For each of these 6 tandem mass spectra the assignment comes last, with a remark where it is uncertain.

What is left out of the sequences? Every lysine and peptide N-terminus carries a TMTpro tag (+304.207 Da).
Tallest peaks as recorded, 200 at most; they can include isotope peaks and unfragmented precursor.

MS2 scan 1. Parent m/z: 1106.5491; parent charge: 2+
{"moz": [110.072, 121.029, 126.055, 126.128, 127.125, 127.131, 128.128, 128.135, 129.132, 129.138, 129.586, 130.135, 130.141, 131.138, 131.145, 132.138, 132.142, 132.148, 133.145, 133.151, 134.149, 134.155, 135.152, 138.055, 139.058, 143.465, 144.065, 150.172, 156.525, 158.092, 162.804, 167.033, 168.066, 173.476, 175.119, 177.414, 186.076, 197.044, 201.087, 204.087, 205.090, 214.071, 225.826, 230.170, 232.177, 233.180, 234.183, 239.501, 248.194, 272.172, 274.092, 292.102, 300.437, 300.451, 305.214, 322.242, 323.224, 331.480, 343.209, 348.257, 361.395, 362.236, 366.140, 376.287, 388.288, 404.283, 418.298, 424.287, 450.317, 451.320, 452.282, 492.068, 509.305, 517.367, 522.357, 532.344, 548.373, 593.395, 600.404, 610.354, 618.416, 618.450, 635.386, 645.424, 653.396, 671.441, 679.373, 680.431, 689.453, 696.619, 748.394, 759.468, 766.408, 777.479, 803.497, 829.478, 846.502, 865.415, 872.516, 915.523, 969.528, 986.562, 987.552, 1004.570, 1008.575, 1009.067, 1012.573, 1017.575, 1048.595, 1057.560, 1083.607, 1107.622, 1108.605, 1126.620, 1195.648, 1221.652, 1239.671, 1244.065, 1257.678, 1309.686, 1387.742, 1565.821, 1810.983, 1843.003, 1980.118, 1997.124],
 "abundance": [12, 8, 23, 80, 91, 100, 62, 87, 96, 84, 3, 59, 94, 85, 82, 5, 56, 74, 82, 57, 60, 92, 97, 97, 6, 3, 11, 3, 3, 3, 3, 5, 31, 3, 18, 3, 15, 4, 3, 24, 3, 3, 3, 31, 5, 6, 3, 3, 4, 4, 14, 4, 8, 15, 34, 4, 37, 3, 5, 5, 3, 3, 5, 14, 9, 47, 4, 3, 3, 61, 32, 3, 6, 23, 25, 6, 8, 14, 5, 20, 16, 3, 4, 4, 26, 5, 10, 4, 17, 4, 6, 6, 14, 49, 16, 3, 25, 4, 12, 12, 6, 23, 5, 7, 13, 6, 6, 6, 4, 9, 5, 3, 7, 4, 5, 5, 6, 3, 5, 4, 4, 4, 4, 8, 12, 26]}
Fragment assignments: {"451.320": "y1 +K", "522.357": "y2 +A", "593.395": "y3 +A", "680.431": "y4 +S", "777.479": "y5 +P", "404.283": "b1 +V", "517.367": "b2 +L", "618.416": "b3 +T", "689.453": "b4 +A", "803.497": "b5 +N", "1004.570": "b7 +SN", "759.468": "y5-H2O", "846.502": "y6-H3PO4", "600.404": "b3-H2O", "671.441": "b4-H2O", "872.516": "b6-H2O", "986.562": "b7-H2O", "987.552": "b7-NH3", "1083.607": "b8-H2O", "376.287": "a1", "1057.560": "p-H3PO4++", "305.214": "cleaved tag", "126.128": "reporter ion", "127.125": "reporter ion", "127.131": "reporter ion", "128.128": "reporter ion", "128.135": "reporter ion", "129.132": "reporter ion", "129.138": "reporter ion", "130.135": "reporter ion", "130.141": "reporter ion", "131.138": "reporter ion", "131.145": "reporter ion", "132.138": "reporter ion", "132.142": "reporter ion", "132.148": "reporter ion", "133.145": "reporter ion", "133.151": "reporter ion", "134.149": "reporter ion", "134.155": "reporter ion", "135.152": "reporter ion"}
Possible peptides:
#1 VLTANSNPS(ph)S(ph)PSAAK, very likely

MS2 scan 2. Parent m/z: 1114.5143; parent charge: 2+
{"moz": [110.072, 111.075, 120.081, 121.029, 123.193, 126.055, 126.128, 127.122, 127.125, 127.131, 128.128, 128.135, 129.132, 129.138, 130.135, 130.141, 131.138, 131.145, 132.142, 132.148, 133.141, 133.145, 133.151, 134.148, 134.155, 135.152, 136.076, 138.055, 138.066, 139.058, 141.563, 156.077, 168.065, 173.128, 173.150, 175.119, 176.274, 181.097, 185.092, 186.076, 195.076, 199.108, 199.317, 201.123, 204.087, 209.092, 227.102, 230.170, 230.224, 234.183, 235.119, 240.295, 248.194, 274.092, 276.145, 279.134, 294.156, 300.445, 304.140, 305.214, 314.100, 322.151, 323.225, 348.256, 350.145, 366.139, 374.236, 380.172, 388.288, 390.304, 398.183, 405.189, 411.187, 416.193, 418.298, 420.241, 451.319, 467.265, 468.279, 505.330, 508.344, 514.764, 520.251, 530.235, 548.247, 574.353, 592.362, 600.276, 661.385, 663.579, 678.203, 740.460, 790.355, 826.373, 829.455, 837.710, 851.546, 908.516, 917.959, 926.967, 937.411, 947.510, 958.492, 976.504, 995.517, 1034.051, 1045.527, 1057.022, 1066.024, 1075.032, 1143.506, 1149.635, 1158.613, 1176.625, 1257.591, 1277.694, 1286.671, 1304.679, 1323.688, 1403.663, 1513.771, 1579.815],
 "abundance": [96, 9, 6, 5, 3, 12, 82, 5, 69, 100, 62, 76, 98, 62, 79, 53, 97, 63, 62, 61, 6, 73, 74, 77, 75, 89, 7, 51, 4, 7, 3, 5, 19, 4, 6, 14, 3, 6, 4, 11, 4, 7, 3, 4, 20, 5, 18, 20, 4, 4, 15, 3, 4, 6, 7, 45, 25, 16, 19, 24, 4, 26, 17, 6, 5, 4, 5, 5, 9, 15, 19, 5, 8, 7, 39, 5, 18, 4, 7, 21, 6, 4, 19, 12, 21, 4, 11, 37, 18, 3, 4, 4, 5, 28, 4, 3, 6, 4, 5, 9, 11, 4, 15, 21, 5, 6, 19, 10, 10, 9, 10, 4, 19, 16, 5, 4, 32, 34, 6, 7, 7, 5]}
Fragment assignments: {"279.134": "y2 +PY", "416.193": "y3 +H", "600.276": "y5 +PS", "826.373": "y7 +PE", "418.298": "b1 +L", "505.330": "b2 +S", "592.362": "b3 +S", "398.183": "y3-H2O", "937.411": "y8-NH3", "574.353": "b3-H2O", "661.385": "b4-H3PO4", "976.504": "b6-H3PO4", "1143.506": "b7-H2O", "1176.625": "b8-H3PO4", "1304.679": "b9-H3PO4", "390.304": "a1", "304.140": "internal-PSH-H2O", "322.151": "internal-PSH", "411.187": "internal-PEPS", "548.247": "internal-PEPSH", "110.072": "Imm-H", "136.076": "Imm-Y", "305.214": "cleaved tag", "126.128": "reporter ion", "127.122": "reporter ion", "127.125": "reporter ion", "127.131": "reporter ion", "128.128": "reporter ion", "128.135": "reporter ion", "129.132": "reporter ion", "129.138": "reporter ion", "130.135": "reporter ion", "130.141": "reporter ion", "131.138": "reporter ion", "131.145": "reporter ion", "132.142": "reporter ion", "132.148": "reporter ion", "133.141": "reporter ion", "133.145": "reporter ion", "133.151": "reporter ion", "134.148": "reporter ion", "134.155": "reporter ion", "135.152": "reporter ion", "111.075": "Imm-H isotope"}
Possible peptides:
#1 LSSS(ph)WESLQPEPSHPY, very likely

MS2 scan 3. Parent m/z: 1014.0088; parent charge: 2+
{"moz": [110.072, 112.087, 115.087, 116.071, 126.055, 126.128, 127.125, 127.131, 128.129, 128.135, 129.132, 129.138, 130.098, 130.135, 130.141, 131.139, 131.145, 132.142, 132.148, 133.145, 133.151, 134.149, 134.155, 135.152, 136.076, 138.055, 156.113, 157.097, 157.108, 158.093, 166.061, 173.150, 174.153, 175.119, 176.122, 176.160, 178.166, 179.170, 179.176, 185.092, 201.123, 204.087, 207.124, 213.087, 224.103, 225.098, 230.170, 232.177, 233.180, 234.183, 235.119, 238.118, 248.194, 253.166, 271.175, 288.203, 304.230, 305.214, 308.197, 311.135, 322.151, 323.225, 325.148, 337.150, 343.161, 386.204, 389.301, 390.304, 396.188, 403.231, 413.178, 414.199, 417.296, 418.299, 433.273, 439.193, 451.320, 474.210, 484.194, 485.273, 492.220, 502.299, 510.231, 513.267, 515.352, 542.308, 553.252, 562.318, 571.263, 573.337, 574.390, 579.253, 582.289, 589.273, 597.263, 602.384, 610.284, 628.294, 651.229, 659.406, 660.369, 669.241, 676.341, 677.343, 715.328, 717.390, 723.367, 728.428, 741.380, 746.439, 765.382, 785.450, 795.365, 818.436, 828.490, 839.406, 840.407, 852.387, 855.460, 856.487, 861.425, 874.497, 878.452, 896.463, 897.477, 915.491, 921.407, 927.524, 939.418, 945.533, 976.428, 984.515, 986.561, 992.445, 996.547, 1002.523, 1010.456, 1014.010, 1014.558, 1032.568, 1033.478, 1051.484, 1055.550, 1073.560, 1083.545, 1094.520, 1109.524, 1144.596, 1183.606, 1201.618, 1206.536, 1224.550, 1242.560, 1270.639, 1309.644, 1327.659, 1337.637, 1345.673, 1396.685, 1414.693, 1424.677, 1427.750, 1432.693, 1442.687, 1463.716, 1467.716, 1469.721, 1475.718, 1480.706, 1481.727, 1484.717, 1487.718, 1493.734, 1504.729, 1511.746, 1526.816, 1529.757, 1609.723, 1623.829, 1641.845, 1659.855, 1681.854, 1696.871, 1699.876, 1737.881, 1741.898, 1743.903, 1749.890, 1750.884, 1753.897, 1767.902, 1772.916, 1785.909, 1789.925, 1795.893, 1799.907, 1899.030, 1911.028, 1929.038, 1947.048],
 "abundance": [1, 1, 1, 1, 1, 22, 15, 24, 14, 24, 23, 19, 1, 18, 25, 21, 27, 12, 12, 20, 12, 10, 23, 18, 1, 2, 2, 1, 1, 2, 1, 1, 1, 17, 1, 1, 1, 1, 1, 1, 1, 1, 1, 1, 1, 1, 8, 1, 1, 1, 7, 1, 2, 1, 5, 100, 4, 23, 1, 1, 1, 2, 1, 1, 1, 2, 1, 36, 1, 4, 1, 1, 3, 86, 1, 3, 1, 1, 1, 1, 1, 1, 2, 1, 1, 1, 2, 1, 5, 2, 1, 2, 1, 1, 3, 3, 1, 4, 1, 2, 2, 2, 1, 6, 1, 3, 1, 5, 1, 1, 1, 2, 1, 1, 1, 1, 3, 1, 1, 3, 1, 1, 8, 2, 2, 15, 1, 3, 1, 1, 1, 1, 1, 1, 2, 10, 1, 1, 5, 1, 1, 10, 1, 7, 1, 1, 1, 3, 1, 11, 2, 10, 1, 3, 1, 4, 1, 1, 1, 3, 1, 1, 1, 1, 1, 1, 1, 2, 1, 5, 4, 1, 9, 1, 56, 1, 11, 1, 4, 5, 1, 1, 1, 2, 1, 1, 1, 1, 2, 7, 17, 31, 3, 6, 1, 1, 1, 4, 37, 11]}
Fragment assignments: {"175.119": "y1 +R", "288.203": "y2 +I", "403.231": "y3 +D", "502.299": "y4 +V", "573.337": "y5 +A", "660.369": "y6 +S", "717.390": "y7 +G", "818.436": "y8 +T", "915.491": "y9 +P", "1002.523": "y10 +S", "1073.560": "y11 +A", "1144.596": "y12 +A", "1201.618": "y13 +G", "1609.723": "y17", "418.299": "b1 +L", "515.352": "b2 +P", "602.384": "b3 +S", "659.406": "b4 +G", "157.108": "y1-H2O", "158.093": "y1-NH3", "271.175": "y2-NH3", "386.204": "y3-NH3", "485.273": "y4-NH3", "897.477": "y9-H2O", "984.515": "y10-H2O", "1055.550": "y11-H2O", "1183.606": "y13-H2O", "1270.639": "y14-H3PO4", "1327.659": "y15-H3PO4", "1414.693": "y16-H3PO4", "1511.746": "y17-H3PO4", "728.428": "b5-H3PO4", "785.450": "b6-H3PO4", "856.487": "b7-H3PO4", "927.524": "b8-H3PO4", "1094.520": "b9-H2O", "1427.750": "b14-H3PO4", "1526.816": "b15-H3PO4", "1641.845": "b16-H3PO4", "390.304": "a1", "574.390": "a3", "1014.010": "p++", "157.097": "internal-PS-CO", "185.092": "internal-PS", "343.161": "internal-SPTG", "414.199": "internal-PTGSA", "513.267": "internal-PTGSAV", "112.087": "Imm-R-NH3", "305.214": "cleaved tag", "126.128": "reporter ion", "127.125": "reporter ion", "127.131": "reporter ion", "128.129": "reporter ion", "128.135": "reporter ion", "129.132": "reporter ion", "129.138": "reporter ion", "130.135": "reporter ion", "130.141": "reporter ion", "131.139": "reporter ion", "131.145": "reporter ion", "132.142": "reporter ion", "132.148": "reporter ion", "133.145": "reporter ion", "133.151": "reporter ion", "134.149": "reporter ion", "134.155": "reporter ion", "135.152": "reporter ion", "176.122": "y1 isotope"}
Possible peptides:
#1 LPSGS(ph)GAASPTGSAVDIR, near certain

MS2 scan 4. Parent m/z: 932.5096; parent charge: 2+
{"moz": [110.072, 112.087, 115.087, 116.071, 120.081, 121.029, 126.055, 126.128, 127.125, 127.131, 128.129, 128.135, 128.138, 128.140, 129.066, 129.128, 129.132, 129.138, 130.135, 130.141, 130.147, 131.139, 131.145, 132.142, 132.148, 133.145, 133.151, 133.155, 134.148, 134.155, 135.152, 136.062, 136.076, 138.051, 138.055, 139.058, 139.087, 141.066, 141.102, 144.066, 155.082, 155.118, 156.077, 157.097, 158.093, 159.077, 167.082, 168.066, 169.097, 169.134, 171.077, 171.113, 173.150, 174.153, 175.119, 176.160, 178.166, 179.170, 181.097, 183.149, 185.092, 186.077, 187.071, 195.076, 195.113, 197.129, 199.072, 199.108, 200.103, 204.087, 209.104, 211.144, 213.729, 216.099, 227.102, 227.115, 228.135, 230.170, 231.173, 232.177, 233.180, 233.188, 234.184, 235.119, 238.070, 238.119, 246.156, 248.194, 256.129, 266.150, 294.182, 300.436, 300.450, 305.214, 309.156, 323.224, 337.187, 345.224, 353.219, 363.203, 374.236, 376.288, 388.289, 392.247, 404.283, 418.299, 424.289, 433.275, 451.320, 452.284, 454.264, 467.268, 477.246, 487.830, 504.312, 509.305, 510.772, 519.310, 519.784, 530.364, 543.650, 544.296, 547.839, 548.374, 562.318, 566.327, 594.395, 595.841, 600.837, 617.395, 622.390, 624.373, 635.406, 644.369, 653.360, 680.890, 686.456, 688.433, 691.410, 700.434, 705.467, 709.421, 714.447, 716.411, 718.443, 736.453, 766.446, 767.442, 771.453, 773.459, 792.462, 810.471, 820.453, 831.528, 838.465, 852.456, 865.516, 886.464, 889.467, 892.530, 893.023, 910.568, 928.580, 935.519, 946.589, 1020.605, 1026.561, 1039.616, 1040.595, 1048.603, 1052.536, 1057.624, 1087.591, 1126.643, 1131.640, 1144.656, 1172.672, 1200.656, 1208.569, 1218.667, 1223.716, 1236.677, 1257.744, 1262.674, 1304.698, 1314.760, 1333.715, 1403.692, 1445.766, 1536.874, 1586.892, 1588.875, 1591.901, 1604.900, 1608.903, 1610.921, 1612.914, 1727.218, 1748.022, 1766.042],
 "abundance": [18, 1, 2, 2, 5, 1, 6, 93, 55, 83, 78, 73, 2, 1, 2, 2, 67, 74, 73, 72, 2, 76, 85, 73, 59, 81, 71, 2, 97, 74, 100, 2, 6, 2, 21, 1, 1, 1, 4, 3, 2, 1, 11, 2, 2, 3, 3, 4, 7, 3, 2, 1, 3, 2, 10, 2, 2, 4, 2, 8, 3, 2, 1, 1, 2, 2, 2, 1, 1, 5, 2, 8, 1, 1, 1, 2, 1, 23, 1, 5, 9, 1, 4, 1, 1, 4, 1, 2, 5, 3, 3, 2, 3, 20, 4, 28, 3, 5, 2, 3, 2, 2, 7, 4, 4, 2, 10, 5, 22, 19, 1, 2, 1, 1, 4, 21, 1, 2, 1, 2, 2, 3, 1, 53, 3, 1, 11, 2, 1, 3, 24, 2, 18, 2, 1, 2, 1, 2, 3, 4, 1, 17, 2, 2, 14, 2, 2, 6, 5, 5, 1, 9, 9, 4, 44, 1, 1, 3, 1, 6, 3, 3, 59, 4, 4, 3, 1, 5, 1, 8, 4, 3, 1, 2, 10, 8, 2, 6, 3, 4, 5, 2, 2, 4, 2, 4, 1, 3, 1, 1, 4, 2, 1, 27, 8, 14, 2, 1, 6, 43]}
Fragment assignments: {"451.320": "y1 +K", "548.374": "y2 +P", "635.406": "y3 +S", "1026.561": "y6 +PLT(ph)", "452.284": "b1 +F", "509.305": "b2 +G", "622.390": "b3 +I", "709.421": "b4 +S", "838.465": "b5 +E", "935.519": "b6 +P", "1048.603": "b7 +L", "530.364": "y2-H2O", "617.395": "y3-H2O", "718.443": "y4-H3PO4", "831.528": "y5-H3PO4", "928.580": "y6-H3PO4", "1057.624": "y7-H3PO4", "1144.656": "y8-H3PO4", "1257.744": "y9-H3PO4", "1314.760": "y10-H3PO4", "691.410": "b4-H2O", "820.453": "b5-H2O", "1131.640": "b8-H3PO4", "1218.667": "b9-H3PO4", "424.289": "a1", "594.395": "a3", "810.471": "a5", "1020.605": "a7", "157.097": "internal-SP-CO", "167.082": "internal-SP-H2O", "171.113": "internal-GI", "183.149": "internal-PL-CO", "185.092": "internal-SP", "199.108": "internal-EP-CO", "211.144": "internal-PL", "227.102": "internal-EP", "120.081": "Imm-F", "305.214": "cleaved tag", "126.128": "reporter ion", "127.125": "reporter ion", "127.131": "reporter ion", "128.129": "reporter ion", "128.135": "reporter ion", "128.138": "reporter ion", "128.140": "reporter ion", "129.128": "reporter ion", "129.132": "reporter ion", "129.138": "reporter ion", "130.135": "reporter ion", "130.141": "reporter ion", "130.147": "reporter ion", "131.139": "reporter ion", "131.145": "reporter ion", "132.142": "reporter ion", "132.148": "reporter ion", "133.145": "reporter ion", "133.151": "reporter ion", "133.155": "reporter ion", "134.148": "reporter ion", "134.155": "reporter ion", "135.152": "reporter ion"}
Possible peptides:
#1 FGISEPLT(ph)SPK, very likely
#2 FGISEPLTS(ph)PK, long shot

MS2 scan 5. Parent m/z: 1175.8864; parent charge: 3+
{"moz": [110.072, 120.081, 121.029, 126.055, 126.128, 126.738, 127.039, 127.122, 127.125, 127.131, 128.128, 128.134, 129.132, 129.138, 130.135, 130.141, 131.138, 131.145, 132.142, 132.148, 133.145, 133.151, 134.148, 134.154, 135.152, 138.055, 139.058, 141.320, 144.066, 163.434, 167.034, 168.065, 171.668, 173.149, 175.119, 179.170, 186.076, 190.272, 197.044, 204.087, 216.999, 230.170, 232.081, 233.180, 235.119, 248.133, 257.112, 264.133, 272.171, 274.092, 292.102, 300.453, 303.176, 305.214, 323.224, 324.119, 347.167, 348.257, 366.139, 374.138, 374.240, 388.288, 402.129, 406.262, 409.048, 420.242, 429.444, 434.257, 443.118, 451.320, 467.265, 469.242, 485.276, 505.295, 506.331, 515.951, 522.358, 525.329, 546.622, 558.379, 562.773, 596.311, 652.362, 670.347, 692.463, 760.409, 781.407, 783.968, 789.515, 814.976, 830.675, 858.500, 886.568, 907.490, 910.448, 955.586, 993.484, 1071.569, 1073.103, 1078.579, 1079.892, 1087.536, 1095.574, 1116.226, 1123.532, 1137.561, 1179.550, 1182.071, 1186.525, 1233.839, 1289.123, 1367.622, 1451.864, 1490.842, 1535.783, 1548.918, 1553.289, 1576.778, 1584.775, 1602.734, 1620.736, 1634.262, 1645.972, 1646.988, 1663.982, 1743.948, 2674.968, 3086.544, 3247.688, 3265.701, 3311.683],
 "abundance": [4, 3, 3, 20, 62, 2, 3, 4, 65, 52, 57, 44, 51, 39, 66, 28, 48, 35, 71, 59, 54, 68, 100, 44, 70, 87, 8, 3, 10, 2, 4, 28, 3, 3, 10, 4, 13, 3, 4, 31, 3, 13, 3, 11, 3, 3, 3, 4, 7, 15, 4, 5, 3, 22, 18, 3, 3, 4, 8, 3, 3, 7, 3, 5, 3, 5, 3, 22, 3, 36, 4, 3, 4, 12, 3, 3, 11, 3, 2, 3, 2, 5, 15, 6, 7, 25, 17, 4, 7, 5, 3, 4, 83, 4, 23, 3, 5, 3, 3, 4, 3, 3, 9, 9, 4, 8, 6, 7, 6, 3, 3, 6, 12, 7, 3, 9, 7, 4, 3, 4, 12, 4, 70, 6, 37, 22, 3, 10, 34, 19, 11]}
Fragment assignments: {"451.320": "y1 +K", "522.358": "y2 +A", "692.463": "y4 +GL", "789.515": "y5 +P", "886.568": "y6 +P", "1743.948": "y14", "434.257": "b1 +E", "505.295": "b2 +A", "652.362": "b3 +F", "781.407": "b4 +E", "910.448": "b5 +E", "1186.525": "b7 +M(ox)E", "955.586": "y7-H3PO4", "1451.864": "y12-H3PO4", "1548.918": "y13-H3PO4", "1645.972": "y14-H3PO4", "993.484": "b6-CH4SO", "1179.550": "b8-CH4SO", "1367.622": "b10-CH4SO", "406.262": "a1", "120.081": "Imm-F", "305.214": "cleaved tag", "126.128": "reporter ion", "127.122": "reporter ion", "127.125": "reporter ion", "127.131": "reporter ion", "128.128": "reporter ion", "128.134": "reporter ion", "129.132": "reporter ion", "129.138": "reporter ion", "130.135": "reporter ion", "130.141": "reporter ion", "131.138": "reporter ion", "131.145": "reporter ion", "132.142": "reporter ion", "132.148": "reporter ion", "133.145": "reporter ion", "133.151": "reporter ion", "134.148": "reporter ion", "134.154": "reporter ion", "135.152": "reporter ion", "1646.988": "y14-H3PO4 isotope"}
Possible peptides:
#1 EAFEEM(ox)EGTSPSS(ph)PPPSGVRS(ph)PPGLAK, toss-up
#2 EAFEEM(ox)EGTS(ph)PSSPPPSGVRS(ph)PPGLAK, long shot
#3 EAFEEM(ox)EGTS(ph)PSS(ph)PPPSGVRSPPGLAK, long shot
#4 EAFEEM(ox)EGT(ph)SPSSPPPSGVRS(ph)PPGLAK, long shot

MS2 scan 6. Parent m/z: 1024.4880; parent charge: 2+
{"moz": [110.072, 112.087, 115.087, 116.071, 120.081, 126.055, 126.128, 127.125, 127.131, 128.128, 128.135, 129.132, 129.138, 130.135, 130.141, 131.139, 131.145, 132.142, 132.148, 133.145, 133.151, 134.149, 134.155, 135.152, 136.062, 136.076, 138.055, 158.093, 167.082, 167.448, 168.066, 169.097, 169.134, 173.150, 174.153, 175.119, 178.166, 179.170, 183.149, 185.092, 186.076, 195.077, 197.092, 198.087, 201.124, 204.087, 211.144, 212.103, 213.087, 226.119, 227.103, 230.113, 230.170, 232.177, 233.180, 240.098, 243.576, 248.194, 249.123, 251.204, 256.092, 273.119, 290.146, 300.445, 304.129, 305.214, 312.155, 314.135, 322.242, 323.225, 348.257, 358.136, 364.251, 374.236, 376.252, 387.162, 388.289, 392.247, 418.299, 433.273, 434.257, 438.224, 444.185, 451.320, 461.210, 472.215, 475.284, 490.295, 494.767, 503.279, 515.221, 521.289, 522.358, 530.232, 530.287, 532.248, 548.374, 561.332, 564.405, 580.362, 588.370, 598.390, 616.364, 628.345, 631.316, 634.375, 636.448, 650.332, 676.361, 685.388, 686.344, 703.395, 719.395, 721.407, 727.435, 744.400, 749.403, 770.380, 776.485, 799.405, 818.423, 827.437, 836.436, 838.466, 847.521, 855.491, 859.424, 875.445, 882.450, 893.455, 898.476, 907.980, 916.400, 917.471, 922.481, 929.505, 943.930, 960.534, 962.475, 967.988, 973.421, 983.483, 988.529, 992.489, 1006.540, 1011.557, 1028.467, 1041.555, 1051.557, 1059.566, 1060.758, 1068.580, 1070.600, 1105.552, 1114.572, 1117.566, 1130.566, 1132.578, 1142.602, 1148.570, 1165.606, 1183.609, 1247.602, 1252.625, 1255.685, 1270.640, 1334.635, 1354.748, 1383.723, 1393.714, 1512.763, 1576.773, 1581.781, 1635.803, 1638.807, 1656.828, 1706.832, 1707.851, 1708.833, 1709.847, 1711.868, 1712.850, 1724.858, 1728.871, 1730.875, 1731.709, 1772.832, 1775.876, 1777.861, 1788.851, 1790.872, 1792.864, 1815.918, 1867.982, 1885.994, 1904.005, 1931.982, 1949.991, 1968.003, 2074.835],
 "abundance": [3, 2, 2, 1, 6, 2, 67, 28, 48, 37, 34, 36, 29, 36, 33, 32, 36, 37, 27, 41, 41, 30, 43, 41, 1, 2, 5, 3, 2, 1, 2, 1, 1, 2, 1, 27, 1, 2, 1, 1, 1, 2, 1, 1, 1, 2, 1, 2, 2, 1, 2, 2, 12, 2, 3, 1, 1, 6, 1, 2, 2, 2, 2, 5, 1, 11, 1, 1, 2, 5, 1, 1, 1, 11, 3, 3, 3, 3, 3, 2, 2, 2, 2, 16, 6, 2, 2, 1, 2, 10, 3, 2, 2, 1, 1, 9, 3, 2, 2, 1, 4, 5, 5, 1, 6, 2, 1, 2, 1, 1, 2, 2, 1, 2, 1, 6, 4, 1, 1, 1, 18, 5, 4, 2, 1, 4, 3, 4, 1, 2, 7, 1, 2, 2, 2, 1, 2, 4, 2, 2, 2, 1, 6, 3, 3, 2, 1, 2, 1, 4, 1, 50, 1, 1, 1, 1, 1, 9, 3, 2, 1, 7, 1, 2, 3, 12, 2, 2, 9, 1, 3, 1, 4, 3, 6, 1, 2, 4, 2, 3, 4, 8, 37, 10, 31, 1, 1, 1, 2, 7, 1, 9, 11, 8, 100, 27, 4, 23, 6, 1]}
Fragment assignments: {"175.119": "y1 +R", "290.146": "y2 +D", "461.210": "y4 +GN", "532.248": "y5 +A", "631.316": "y6 +V", "744.400": "y7 +L", "962.475": "y9 +AM(ox)", "1132.578": "y11 +GI", "1247.602": "y12 +D", "392.247": "b1 +S", "521.289": "b2 +E", "634.375": "b3 +L", "916.400": "b5 +S(ph)D", "973.421": "b6 +G", "158.093": "y1-NH3", "273.119": "y2-NH3", "387.162": "y3-NH3", "444.185": "y4-NH3", "515.221": "y5-NH3", "827.437": "y8-CH4SO", "898.476": "y9-CH4SO", "1011.557": "y10-CH4SO", "1068.580": "y11-CH4SO", "1114.572": "y11-H2O", "1183.609": "y12-CH4SO", "503.279": "b2-H2O", "616.364": "b3-H2O", "703.395": "b4-H3PO4", "818.423": "b5-H3PO4", "875.445": "b6-H3PO4", "988.529": "b7-H3PO4", "1059.566": "b8-H3PO4", "1775.876": "b15-H3PO4", "364.251": "a1", "992.489": "p-CH4SO++", "112.087": "Imm-R-NH3", "305.214": "cleaved tag", "126.128": "reporter ion", "127.125": "reporter ion", "127.131": "reporter ion", "128.128": "reporter ion", "128.135": "reporter ion", "129.132": "reporter ion", "129.138": "reporter ion", "130.135": "reporter ion", "130.141": "reporter ion", "131.139": "reporter ion", "131.145": "reporter ion", "132.142": "reporter ion", "132.148": "reporter ion", "133.145": "reporter ion", "133.151": "reporter ion", "134.149": "reporter ion", "134.155": "reporter ion", "135.152": "reporter ion"}
Possible peptides:
#1 SELS(ph)DGIAM(ox)LVAGNDR, very likely
#2 S(ph)ELSDGIAM(ox)LVAGNDR, long shot

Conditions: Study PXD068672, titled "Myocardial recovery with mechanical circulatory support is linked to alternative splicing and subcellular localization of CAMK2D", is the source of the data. The sample was taken from Homo sapiens. The study looks for molecular signatures of myocardial recovery after left ventricular assist device (LVAD) support in heart failure. Paired pre- and post-LVAD left ventricular samples from responders and non-responders, plus non-failing control hearts, were profiled by TMTpro quantitative proteomics and phosphoproteomics. The digest was prepared with trypsin. Instrument for these spectra: Q Exactive HF-X. Where isotope peaks gave a fragment's charge, it was converted to its singly charged m/z.